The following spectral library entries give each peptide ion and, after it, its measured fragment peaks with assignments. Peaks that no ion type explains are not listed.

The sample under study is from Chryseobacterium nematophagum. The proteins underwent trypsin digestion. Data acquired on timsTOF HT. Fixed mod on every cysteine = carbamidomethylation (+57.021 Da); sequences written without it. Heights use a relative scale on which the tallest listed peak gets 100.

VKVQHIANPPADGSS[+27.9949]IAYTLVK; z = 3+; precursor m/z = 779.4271
592.356 3 b5
623.371 3 y5
635.853 6 b12++
694.409 5 y6
705.446 5 b6
707.870 3 b14++
776.478 7 b7
807.493 3 y7
862.529 2 a8
873.497 9 b8-NH3
890.521 55 b8
922.527 5 y8
987.576 19 b9
1009.552 2 y9
1084.630 5 b10
1155.664 8 b11
1181.602 5 y11
1252.629 4 y12
1327.715 8 b13
1349.692 12 y13
1428.740 8 y14-H2O
1446.751 100 y14
1560.792 6 y15
1713.883 2 b17
1881.974 3 y18
2336.270 62 parent
Est. probability: 90%

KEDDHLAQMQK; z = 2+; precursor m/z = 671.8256
406.215 1 y3
488.200 2 b4
605.307 2 y5
625.259 2 b5
710.347 1 a6
718.389 2 y6
738.341 2 b6
809.379 2 b7
855.451 3 y7
937.440 4 b8
970.474 1 y8
1068.479 3 b9
1085.506 4 y9
1196.544 4 b10
1197.526 1 y10-NH3
1214.546 4 y10
1342.645 100 parent
Est. probability: 99%

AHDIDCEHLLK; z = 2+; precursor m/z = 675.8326
324.133 7 b3
510.339 4 y4
552.241 2 b5
602.776 8 b10++
631.307 3 y10-H2O++
640.311 8 y10++
666.823 3 parent-H2O++
667.321 4 parent-NH3++
799.417 5 y6
841.313 4 b7
914.440 9 y7
978.371 2 b8
1027.526 6 y8
1091.469 7 b9
1142.554 18 y9
1350.650 100 parent
Est. probability: 99%